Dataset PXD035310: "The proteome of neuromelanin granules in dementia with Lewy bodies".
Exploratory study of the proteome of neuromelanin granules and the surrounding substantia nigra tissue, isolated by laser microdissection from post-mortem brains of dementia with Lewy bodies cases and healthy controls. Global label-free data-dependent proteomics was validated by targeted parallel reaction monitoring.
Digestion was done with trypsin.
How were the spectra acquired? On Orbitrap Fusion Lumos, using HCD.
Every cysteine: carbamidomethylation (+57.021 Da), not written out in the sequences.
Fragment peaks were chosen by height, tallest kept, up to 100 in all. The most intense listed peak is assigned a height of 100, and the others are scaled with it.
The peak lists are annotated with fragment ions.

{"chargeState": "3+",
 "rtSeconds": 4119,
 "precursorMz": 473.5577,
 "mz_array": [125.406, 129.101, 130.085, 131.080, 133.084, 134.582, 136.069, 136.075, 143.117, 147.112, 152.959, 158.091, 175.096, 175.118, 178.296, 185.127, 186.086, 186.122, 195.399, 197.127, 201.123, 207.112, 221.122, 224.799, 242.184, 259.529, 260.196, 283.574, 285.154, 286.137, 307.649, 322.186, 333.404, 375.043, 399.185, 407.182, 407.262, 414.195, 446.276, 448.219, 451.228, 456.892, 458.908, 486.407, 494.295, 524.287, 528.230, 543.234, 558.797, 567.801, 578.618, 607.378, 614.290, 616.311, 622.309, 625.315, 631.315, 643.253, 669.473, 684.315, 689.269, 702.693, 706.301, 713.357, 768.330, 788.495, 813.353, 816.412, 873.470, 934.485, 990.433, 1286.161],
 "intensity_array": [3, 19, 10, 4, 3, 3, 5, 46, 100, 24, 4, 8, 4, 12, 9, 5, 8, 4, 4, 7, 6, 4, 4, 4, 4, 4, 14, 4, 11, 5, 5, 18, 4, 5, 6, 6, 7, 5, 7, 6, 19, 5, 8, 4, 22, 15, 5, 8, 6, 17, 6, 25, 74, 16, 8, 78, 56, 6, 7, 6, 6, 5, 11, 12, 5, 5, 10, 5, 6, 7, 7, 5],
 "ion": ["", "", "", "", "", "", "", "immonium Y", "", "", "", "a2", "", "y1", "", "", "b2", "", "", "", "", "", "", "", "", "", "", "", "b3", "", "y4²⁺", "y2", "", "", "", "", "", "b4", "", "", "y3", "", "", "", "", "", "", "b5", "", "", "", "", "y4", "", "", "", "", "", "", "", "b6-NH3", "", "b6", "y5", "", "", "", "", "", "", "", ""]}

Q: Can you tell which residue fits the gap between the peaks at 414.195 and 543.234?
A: The two peaks differ by 129.039; this matches glutamate (E), residue mass 129.043.

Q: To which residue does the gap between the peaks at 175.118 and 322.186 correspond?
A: The difference is 147.068, which corresponds to phenylalanine (F), residue mass 147.068.

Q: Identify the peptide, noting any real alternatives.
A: NAVEEYVYEFR, near certain, 99%

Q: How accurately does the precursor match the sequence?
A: Expected m/z 473.5577; deviation -0.1 ppm.